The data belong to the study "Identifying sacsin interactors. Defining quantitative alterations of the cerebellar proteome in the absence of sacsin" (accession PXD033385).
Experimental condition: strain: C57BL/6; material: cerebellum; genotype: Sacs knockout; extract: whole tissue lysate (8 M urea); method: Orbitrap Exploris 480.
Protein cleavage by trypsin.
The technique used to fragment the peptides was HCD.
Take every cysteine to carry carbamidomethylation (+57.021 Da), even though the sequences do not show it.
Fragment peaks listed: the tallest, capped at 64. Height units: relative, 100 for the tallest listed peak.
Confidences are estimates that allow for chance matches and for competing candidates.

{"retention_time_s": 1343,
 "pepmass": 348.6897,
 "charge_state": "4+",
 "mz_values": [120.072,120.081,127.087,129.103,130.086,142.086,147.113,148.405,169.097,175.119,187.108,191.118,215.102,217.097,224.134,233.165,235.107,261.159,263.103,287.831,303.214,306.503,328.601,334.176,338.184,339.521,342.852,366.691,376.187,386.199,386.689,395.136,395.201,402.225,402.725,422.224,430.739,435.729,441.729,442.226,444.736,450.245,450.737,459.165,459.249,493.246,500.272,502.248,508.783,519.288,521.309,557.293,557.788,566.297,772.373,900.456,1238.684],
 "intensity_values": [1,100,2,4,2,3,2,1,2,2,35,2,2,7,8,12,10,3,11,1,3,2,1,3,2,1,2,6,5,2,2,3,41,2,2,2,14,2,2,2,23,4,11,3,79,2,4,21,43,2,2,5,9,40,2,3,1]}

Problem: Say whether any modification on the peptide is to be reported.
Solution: No reportable modification.

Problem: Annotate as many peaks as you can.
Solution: [(120.081, "Imm-F"), (129.103, "y1-H2O"), (130.086, "y1-NH3"), (147.113, "y1"), (187.108, "internal DV-CO"), (215.102, "internal DV"), (233.165, "a2"), (235.107, "internal FD-CO"), (261.159, "b2"), (263.103, "internal FD"), (303.214, "y2"), (306.503, "y8+++"), (339.521, "y9+++"), (376.187, "b3"), (402.225, "y6++"), (422.224, "y7-NH3++"), (430.739, "y7++"), (450.245, "y8-H2O++"), (450.737, "y8-NH3++"), (459.249, "y8++"), (500.272, "y9-NH3++"), (508.783, "y9++"), (519.288, "y4"), (557.293, "y10-H2O++"), (557.788, "y10-NH3++"), (566.297, "y10++"), (900.456, "y8-NH3")]

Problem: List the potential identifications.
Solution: LFDVGGQRSERK
Probability: 0.99